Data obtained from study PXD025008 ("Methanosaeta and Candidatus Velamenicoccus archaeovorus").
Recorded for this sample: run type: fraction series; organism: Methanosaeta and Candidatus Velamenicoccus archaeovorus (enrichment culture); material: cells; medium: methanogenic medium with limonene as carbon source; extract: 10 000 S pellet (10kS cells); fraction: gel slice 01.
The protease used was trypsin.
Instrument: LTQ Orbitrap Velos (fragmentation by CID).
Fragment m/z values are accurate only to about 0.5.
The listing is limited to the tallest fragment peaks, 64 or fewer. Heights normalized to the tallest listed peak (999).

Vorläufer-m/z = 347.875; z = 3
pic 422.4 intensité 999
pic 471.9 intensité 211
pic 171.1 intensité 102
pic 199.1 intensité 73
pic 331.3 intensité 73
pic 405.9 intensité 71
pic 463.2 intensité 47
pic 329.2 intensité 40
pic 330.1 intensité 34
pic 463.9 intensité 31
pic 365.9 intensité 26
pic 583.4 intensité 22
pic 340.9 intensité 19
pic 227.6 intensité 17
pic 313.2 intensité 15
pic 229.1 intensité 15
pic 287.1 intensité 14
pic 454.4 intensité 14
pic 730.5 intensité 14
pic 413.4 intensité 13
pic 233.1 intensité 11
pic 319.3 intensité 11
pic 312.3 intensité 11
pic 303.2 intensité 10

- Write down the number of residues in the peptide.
  It has 9 residues.

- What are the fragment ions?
  583.4: y(5), 365.9: y(6)(2+), 422.4: y(7)(2+), 471.9: y(8)(2+), 199.1: b(2), 312.3: b(3), 171.1: a(2)

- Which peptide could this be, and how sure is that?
  VVIFEGLHK
Chance of being right: 99%